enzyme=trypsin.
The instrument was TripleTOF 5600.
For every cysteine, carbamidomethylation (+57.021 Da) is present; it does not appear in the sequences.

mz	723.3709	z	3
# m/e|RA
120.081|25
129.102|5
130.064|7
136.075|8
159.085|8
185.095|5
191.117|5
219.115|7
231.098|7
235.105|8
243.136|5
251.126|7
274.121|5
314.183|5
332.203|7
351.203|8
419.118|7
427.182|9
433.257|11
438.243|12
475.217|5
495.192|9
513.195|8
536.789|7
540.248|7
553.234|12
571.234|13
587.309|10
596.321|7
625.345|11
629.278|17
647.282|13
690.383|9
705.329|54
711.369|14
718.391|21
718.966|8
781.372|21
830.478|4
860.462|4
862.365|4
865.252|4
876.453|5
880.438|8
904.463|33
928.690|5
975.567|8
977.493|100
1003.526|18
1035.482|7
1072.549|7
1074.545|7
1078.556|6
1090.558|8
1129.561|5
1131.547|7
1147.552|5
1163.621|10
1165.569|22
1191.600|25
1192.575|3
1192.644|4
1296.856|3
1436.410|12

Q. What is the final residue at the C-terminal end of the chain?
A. K = lysine.

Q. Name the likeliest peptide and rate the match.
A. {"LYRPSTWVSTPVDDISFGK": "99%"}

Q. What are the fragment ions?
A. y9+ (977.493), b7+ (904.463), immonium F (120.081), b10+ (1191.600), y11+ (1165.569), b6+ (718.391), y7+ (781.372), b8+ (1003.526), y4+ (438.243), b3+ (433.257), a10+ (1163.621), b10-H2O++ (587.309), int(PVDD) (427.182), y3+ (351.203), immonium Y (136.075), int(SF) (235.105), y8+ (880.438), b9+ (1090.558), b9-H2O++ (536.789), b10++ (596.321), b9-H2O+ (1072.549), y10+ (1078.556), y1-H2O+ (129.102), y11-H2O+ (1147.552)